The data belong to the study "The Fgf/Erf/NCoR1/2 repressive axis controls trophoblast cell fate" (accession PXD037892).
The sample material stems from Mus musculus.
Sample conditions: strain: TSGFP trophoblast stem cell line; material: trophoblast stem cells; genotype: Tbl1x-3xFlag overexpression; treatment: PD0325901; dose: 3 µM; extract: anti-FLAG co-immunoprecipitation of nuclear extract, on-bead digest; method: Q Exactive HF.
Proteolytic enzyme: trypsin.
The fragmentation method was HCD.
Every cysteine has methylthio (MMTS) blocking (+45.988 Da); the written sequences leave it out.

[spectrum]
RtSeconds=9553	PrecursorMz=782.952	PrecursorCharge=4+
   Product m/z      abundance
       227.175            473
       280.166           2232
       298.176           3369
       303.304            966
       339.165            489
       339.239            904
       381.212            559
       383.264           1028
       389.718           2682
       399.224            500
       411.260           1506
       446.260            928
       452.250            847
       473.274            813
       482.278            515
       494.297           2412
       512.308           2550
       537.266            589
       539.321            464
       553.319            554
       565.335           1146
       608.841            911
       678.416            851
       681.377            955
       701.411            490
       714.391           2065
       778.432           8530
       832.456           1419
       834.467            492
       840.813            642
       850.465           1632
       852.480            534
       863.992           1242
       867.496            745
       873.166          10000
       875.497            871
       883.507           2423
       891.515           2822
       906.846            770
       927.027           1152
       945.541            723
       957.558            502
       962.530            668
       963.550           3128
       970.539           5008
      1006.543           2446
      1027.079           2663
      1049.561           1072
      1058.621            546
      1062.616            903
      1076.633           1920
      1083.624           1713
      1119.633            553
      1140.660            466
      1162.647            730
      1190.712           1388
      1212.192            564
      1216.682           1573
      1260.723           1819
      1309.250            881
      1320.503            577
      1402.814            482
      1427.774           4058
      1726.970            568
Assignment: PSLLTPPGSILISSPIKPNPLDLPQLQHR
Confidence in the match: 0.99
Chemical formula: C143H238N38O40
Calculated monoisotopic mass: 3127.7758 Da
Matched intensity: 83%
Cleavages seen: 19 of 28
Measured neutral mass: 3127.779 Da
Order taken from the database: P1-L3, G8-S9, P15-K17, P18-N19, L26-R29
Fragment annotation:
873.166  y24(3+)
778.432  y6
970.539  y17(2+)
1427.774  y12
298.176  b3
963.550  b10
891.515  y7
389.718  y6(2+)
1027.079  y18(2+)
512.308  b5
1006.543  y8
883.507  y15(2+)
494.297  b5-18
280.166  b3-18
714.391  y12(2+)
1076.633  b11
1260.723  y23(2+)
1083.624  y19(2+)
850.465  b9
1216.682  y10
411.260  b4
832.456  b9-18
927.027  y16(2+)
565.335  internal PPGSIL
383.264  a4
681.377  y5
446.260  y7(2+)
608.841  y10(2+)
339.239  internal PIK
1309.250  y24(2+)
452.250  internal PPGSI
906.846  y25(3+)
945.541  b10-18
840.813  y23(3+)
537.266  internal PNPLD
1212.192  y22(2+)
553.319  y4
1119.633  y9
1058.621  b11-18
339.165  internal PPGS
227.175  internal LL